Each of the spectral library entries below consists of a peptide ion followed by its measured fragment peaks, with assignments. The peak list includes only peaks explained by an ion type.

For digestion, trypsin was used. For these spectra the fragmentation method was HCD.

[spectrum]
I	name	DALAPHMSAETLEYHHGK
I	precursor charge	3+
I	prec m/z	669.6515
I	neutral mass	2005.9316
      m/z      相対強度        帰属
=============================
  159.076        70       a2+
  185.128         7   int. AL
  187.071        83       b2+
  195.087         8   int. HG
  204.134        18       y2+
  207.124         8 int. PH-CO
  235.118        84   int. PH
  269.106        22   int. HM
  272.160        15       a3+
  275.124        15   int. HH
  300.155       100       b3+
  323.183        15   y3-H2O+
  341.192        66       y3+
  366.159        13  int. PHM
  371.196        10       b4+
  376.678        12  y6-H2O++
  430.171         7  int. EYH
  453.191         7 int. PHMS
  478.250        39       y4+
  524.227        15 int. PHMSA
  641.311        43       y5+
  653.274        19 int. PHMSAE
  701.826         7     y12++
  752.344        23   y6-H2O+
  761.350         7 y13-H2O++
  770.354        93       y6+
  809.877        20 y14-H2O++
  818.879        58     y14++
  845.383         7 y15-H2O++
  854.398        22     y15++
  883.442        25       y7+
  894.410        12       b9+
  984.488        22       y8+
 1023.462        17      b10+
 1106.493        20  b11-H2O+
 1113.536        13       y9+
 1124.502        18      b11+
 1184.563         7      y10+
 1271.601        44      y11+
 1384.642         7  y12-H2O+
 1402.635        43      y12+
Probability: 0.99

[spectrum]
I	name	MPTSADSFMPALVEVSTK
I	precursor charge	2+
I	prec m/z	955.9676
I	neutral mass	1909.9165
      m/z      相対強度        帰属
=============================
  147.113         8       y1+
  171.112         5 int. PT-CO
  181.097        15 int. PT-H2O
  187.108         7   int. VS
  199.108        13   int. PT
  201.105         8       a2+
  229.100         7       b2+
  248.160         5       y2+
  274.104         5  int. SAD
  282.181        12  int. PAL
  330.149        22       b3+
  335.194        30       y3+
  357.178        13 int. PTSA
  417.181         6       b4+
  434.262        16       y4+
  470.208         6   b5-H2O+
  472.203        27 int. PTSAD
  510.293        21 int. PALVE
  559.232         6 int. PTSADS
  563.306        28       y5+
  603.241         7       b6+
  609.360         7 int. PALVEV
  662.369        16       y6+
  775.455         8       y7+
  837.345        14       b8+
  890.437         5     y17++
  943.543       100       y9+
 1074.591        28      y10+
 1136.461         6      b11+
 1221.653        20      y11+
 1308.680        21      y12+
 1423.706        21      y13+
 1494.749        16      y14+
 1581.790        17      y15+
 1682.822         7      y16+
Probability: 0.99

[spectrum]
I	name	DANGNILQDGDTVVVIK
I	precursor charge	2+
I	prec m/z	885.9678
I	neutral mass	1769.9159
      m/z      相対強度        帰属
=============================
  147.112        41       y1+
  159.076        14       a2+
  173.129        12 int. TV-CO
  183.112        11 int. TV-H2O
  185.165         8 int. VI-CO
  187.072        19       b2+
  201.124        10   int. TV
  213.160        15   int. VI
  242.150         9   int. LQ
  260.197        19       y2+
  286.114        16  int. NGN
  358.136        16       b4+
  359.266        35       y3+
  455.152        16   b5-NH3+
  458.335        40       y4+
  472.179        17       b5+
  568.240        16   b6-NH3+
  585.263        39       b6+
  658.455        12       y6+
  681.318        12   b7-NH3+
  830.502        14       y8+
  945.532        69       y9+
 1056.554        40  y10-NH3+
 1073.585        48      y10+
 1186.666       100      y11+
 1299.765        13      y12+
Probability: 0.99

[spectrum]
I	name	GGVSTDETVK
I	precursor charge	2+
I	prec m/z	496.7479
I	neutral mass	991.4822
      m/z      相対強度        帰属
=============================
  147.112        11       y1+
  159.113         4 int. VS-CO
  169.097         3 int. VS-H2O
  171.077         2 int. ST-H2O
  186.123         4       a3+
  187.108         4   int. VS
  189.086         2   int. ST
  214.118        12       b3+
  217.082         2   int. TD
  246.181         8       y2+
  283.141         2   b4-H2O+
  286.101         2 int. STD-H2O
  301.151         3       b4+
  304.115         3  int. STD
  328.115         2 int. TDE-H2O
  346.125         5  int. TDE
  347.229        12       y3+
  458.259         3   y4-H2O+
  459.240         2   y4-NH3+
  476.271         9       y4+
  487.745         3 precursor-H2O++
  591.299        11       y5+
  692.346        31       y6+
  761.365        11   y7-H2O+
  779.376       100       y7+
Probability: 0.99